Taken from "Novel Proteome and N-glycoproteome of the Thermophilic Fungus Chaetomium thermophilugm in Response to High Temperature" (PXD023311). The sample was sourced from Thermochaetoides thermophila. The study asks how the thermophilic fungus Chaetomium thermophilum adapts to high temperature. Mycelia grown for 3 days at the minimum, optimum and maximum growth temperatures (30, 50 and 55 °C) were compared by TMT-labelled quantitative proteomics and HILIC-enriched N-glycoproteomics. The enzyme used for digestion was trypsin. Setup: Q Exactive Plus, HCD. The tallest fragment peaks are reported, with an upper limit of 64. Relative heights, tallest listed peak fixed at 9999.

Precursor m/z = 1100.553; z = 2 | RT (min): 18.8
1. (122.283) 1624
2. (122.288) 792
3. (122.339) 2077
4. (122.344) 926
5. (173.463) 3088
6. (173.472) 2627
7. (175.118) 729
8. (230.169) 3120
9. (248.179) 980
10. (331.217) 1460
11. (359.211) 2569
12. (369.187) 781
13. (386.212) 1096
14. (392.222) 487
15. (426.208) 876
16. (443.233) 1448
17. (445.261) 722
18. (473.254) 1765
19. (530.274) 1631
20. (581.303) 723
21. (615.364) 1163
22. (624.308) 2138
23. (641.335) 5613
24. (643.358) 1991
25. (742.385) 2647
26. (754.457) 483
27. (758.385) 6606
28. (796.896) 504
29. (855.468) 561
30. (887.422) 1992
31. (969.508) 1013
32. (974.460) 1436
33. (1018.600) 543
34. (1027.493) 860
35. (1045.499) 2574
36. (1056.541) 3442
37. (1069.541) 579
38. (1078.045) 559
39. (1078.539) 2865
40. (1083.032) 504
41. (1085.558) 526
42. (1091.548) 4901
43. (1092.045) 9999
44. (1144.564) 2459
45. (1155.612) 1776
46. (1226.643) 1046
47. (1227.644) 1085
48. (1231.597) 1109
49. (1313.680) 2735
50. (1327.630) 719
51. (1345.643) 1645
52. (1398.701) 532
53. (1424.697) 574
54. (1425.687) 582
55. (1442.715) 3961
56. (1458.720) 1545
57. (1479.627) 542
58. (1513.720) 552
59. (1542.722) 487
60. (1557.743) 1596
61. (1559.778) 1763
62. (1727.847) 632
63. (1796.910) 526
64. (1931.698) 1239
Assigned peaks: y1 (175.118), y4 (386.212), y5 (443.233), y7 (641.335), y8 (742.385), y9 (855.468), y10 (969.508), y11 (1056.541), y12 (1155.612), y13 (1226.643), y14 (1313.680), y15 (1442.715), y16 (1557.743), y18 (1727.847), b1 (359.211), b2 (473.254), b3 (530.274), b4 (643.358), b5 (758.385), b6 (887.422), b7 (974.460), b8 (1045.499), b9 (1144.564), b10 (1231.597), b11 (1345.643), b12 (1458.720), b13 (1559.778), y4-NH3 (369.187), y5-NH3 (426.208), y7-NH3 (624.308), y15-H2O (1424.697), y15-NH3 (1425.687), b8-H2O (1027.493), b11-H2O (1327.630), a1 (331.217), a2 (445.261), a4 (615.364), precursor-H2O²⁺ (1091.548), precursor-NH3²⁺ (1092.045), tag ion (230.169), y13 M+1 (1227.644)
Candidate peptides:
  [+229.1629]-ENGLDESAVSNITPTGPGGR (99%)
Formula: C88[13C]4H151N26[15N]O35
Protein match: Pyruvate dehydrogenase complex protein X component, mitochondrial (CTHT_0025050, G0S5Q0)
Residues the ladder does not order: P14-T15, P17-G19